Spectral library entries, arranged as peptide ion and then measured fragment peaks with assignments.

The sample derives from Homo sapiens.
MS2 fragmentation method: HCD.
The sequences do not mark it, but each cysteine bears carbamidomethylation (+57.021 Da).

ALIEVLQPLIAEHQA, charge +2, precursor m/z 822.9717
120.081, 10.5
129.103, 4.5
136.076, 6.6
147.113, 4.6
157.133, 9.2 (a2)
169.134, 4.8
175.119, 5.4
185.128, 24.5 (b2)
197.129, 4.9
199.180, 4.5
229.118, 6.5 (internal EV)
242.150, 6.6 (internal LQ)
243.133, 20.6 (internal IE)
248.160, 4.6
250.119, 4.5
253.191, 5.0
266.125, 5.0 (internal HQ)
276.156, 5.0
278.113, 5.3
298.212, 19.1 (b3)
300.155, 4.6
314.170, 5.5 (internal IAE)
338.144, 4.4 (y3-17)
342.203, 16.3 (internal IEV)
344.163, 4.3
355.171, 25.6 (y3)
356.219, 4.7 (internal LIE)
373.207, 4.6
399.260, 5.7 (a4)
413.239, 14.8
427.254, 34.3 (b4)
455.285, 6.3 (internal LIEV)
466.201, 7.9 (y4-18)
481.302, 4.6
484.214, 8.8 (y4)
498.329, 9.0 (a5)
526.324, 37.0 (b5)
555.251, 21.6 (y5)
633.371, 5.0
639.406, 10.5 (b6)
654.384, 4.9
661.364, 12.3 (internal PLIAEH)
668.333, 8.2 (y6)
710.825, 7.5
781.420, 5.3 (y7)
789.429, 18.5
841.358, 4.4
865.465, 6.2
878.472, 100.0 (y8)
954.445, 6.2
988.523, 13.2 (y9-18)
989.507, 37.4 (y9-17)
1006.532, 10.9 (y9)
1030.572, 6.7
1051.528, 6.2
1108.548, 15.9
1117.501, 5.0
1119.615, 34.5 (y10)
1218.684, 14.7 (y11)
1224.521, 8.8
1255.626, 7.4
1303.578, 8.5
1347.721, 9.4 (y12)
1369.659, 6.1
Confidence: firm, 99%